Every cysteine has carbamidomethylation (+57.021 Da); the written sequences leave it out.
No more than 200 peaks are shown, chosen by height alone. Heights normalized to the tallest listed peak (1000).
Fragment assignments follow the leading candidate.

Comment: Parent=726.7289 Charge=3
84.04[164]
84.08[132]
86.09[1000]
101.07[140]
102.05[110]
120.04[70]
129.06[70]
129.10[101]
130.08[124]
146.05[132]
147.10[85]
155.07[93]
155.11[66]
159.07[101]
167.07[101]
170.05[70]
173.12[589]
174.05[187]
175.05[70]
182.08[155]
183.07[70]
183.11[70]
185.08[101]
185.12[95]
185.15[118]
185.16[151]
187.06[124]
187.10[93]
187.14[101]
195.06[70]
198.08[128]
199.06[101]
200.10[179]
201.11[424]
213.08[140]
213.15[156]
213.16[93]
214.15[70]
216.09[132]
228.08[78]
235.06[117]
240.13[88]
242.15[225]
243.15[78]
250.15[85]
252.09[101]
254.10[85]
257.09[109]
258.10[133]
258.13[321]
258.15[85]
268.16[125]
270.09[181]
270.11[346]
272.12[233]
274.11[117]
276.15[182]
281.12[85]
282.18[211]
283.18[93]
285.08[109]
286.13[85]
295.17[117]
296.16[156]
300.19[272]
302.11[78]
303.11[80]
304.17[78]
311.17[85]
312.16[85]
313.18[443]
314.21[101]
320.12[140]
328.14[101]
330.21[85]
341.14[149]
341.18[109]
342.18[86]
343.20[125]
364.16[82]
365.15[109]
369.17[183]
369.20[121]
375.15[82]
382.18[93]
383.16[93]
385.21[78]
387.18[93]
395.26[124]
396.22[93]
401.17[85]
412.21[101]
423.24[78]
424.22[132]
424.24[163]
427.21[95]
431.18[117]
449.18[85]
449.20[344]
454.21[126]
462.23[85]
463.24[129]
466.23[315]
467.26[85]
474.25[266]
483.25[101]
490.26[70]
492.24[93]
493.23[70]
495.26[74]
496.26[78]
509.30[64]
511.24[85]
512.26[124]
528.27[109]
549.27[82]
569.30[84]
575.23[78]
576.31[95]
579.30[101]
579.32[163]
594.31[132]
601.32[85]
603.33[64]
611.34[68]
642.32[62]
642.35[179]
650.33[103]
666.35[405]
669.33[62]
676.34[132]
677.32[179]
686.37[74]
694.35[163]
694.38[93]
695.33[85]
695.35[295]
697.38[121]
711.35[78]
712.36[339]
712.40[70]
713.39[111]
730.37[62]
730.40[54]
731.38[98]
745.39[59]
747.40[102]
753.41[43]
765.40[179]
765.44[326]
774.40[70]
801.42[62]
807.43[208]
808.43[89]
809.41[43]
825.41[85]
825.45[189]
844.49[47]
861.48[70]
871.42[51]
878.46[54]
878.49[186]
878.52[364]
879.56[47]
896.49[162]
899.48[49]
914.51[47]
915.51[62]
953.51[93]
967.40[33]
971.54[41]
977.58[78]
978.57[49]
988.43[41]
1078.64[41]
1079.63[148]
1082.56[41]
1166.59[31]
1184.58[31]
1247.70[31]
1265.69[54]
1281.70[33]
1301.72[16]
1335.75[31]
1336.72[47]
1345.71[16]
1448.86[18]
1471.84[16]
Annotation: 276.15 y2 | 466.23 y3 | 579.32 y4 | 666.35 y5 | 765.40 y6 | 878.49 y7 | 313.18 b3 | 528.27 b5 | 730.37 b7 | 449.20 y3-NH3 | 747.40 y6-H2O | 861.48 y7-NH3 | 295.17 b3-H2O | 296.16 b3-NH3 | 423.24 b4-H2O | 424.22 b4-NH3 | 511.24 b5-NH3 | 712.36 b7-H2O | 825.45 b8-H2O | 896.49 b9-H2O | 953.51 b10-H2O | 1184.58 b12-NH3
Assignment: QAIQSTTIAGETVIVSIW[+3.9949]EK (40%)
Precursor neutral mass: 2177.165 Da

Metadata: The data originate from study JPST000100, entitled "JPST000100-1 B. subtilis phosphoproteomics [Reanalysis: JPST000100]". Organism of origin: Bacillus subtilis. Recorded for this sample: extract: phosphopeptide enrichment. Cleaved with trypsin. Acquisition instrument: TripleTOF 5600.